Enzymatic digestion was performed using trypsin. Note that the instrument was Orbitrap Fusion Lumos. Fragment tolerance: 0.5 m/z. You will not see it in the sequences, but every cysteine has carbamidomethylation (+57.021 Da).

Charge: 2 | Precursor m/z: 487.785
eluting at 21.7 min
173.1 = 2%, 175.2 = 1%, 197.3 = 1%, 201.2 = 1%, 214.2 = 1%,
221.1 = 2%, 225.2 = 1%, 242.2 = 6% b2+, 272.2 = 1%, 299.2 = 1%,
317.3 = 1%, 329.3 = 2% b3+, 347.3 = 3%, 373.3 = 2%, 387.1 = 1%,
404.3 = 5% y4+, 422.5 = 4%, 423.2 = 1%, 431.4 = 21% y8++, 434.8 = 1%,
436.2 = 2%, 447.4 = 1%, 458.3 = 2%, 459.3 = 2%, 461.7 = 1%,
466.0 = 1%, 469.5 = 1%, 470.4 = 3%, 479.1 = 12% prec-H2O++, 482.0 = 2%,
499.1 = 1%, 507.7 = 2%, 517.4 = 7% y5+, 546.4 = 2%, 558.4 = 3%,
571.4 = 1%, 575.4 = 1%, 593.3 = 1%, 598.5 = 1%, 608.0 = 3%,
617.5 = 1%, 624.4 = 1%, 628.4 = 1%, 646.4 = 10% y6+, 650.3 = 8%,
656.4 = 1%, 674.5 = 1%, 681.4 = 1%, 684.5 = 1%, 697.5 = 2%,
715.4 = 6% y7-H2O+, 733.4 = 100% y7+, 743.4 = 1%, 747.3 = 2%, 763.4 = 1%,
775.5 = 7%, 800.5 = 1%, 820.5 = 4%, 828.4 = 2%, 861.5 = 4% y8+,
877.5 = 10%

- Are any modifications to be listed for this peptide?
  No, nothing to report.

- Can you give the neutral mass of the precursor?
  Using (m/z − 1.00728) × 2, the mass is 973.555 Da.

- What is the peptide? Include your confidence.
  1) LKSELSAAR (99%)

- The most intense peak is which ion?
  The ion y7+ gives the peak at m/z 733.4; it corresponds to the last 7 residues (SELSAAR), charge 1+.